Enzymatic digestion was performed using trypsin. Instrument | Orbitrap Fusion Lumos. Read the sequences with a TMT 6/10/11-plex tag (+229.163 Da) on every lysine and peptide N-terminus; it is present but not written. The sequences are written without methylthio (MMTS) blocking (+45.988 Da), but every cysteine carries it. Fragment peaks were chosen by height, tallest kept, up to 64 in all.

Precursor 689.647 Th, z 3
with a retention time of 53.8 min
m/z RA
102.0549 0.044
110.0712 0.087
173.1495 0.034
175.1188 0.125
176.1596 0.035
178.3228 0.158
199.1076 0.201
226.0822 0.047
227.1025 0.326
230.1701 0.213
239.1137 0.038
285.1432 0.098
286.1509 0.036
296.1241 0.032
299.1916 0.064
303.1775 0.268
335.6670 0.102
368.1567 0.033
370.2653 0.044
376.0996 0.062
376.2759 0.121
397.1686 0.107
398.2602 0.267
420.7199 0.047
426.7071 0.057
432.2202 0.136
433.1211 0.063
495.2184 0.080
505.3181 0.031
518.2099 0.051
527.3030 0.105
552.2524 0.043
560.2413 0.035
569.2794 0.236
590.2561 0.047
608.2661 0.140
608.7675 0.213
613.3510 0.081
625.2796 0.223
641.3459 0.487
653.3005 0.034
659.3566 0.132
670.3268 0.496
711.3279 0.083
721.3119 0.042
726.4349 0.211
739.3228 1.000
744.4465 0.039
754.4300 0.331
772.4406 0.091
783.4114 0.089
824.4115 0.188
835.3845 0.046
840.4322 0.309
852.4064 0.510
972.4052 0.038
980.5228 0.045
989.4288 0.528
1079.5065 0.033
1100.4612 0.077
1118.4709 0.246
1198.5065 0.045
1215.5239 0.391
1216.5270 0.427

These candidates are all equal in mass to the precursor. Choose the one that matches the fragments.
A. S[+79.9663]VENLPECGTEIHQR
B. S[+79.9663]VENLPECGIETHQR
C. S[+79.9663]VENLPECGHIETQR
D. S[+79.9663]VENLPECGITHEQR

Final answer: D, S[+79.9663]VENLPECGITHEQR.

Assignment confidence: confident, 99%
Peak assignments: imm. E (102.0549), imm. H (110.0712), y1 (175.1188), int. PE-28 (199.1076), int. PE (227.1025), intact tag (230.1701), int. TH (239.1137), y4^2+ (285.1432), y2-17 (286.1509), y2 (303.1775), y5^2+ (335.6670), int. THE (368.1567), int. PEC (376.0996), b1 (397.1686), b2-98 (398.2602), y7^2+ (420.7199), y3 (432.2202), int. PECG (433.1211), y8^2+ (495.2184), b3-98 (527.3030), y4-17 (552.2524), y4 (569.2794), y10^2+ (608.2661), b3 (625.2796), b4-98 (641.3459), y5-17 (653.3005), y5 (670.3268), a4 (711.3279), b4-18 (721.3119), b4 (739.3228), b5-98 (754.4300), y6 (783.4114), a5 (824.4115), b5-17 (835.3845), y7 (840.4322), b5 (852.4064), y8-17 (972.4052), b7-98 (980.5228), y8 (989.4288), y9-18 (1100.4612), y9 (1118.4709), y10-17 (1198.5065), y10 (1215.5239), y10 isotope (1216.5270)